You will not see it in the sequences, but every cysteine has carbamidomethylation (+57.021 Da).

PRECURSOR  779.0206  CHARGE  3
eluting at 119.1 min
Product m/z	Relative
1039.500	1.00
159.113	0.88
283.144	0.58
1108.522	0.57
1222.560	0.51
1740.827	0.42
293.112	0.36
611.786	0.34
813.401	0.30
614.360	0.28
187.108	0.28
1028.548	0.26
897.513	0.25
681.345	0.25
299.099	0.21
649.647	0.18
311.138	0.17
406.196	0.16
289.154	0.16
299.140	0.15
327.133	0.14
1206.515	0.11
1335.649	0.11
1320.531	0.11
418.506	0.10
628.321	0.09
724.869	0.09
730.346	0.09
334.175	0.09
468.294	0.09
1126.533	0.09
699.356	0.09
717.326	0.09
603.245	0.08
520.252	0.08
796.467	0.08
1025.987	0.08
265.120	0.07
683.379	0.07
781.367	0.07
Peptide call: SVFYYEILNS[+79.9663]PENACHLAK
Conf.: firm, 99%
Next best: none in contention
Modifications: phosphorylation on S10; Molecular formula: C102H152N25O34PS; Monoisotopic mass: 2334.0392 Da; Error: +0.3 ppm; Explained intensity: 77%; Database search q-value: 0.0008; Observed mass: 2334.040 Da; Peptide ends: one end was not made by the enzyme
Peak annotations:
* 468.294 = y_4
* 628.321 = y_5
* 699.356 = y_6
* 813.401 = y_7
* 1039.500 = y_9
* 520.252 = y_9 2+
* 1206.515 = y_10
* 1320.531 = y_11
* 717.326 = y_12 2+
* 187.108 = b_2
* 334.175 = b_3
* 1108.522 = y_10-H3PO4
* 1222.560 = y_11-H3PO4
* 611.786 = y_11-H3PO4 2+
* 1335.649 = y_12-H3PO4
* 724.869 = y_13-H3PO4 2+
* 1740.827 = y_15-H3PO4
* 1025.987 = y_17-H3PO4 2+
* 159.113 = a_2
* 265.120 = int(YE-CO)
* 283.144 = int(FY-CO)
* 293.112 = int(YE)
* 299.140 = int(YY-CO)
* 311.138 = int(FY)
* 327.133 = int(YY)
* 406.196 = int(YEI)
* 603.245 = int(FYYE)

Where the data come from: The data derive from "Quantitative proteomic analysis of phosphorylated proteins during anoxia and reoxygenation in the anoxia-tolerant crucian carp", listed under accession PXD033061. The sample was obtained from Carassius carassius. Recorded for this sample: material: brain; extract: phosphopeptides (TiO2 enrichment). Peptides were produced with trypsin as the protease. Data were collected on Q Exactive.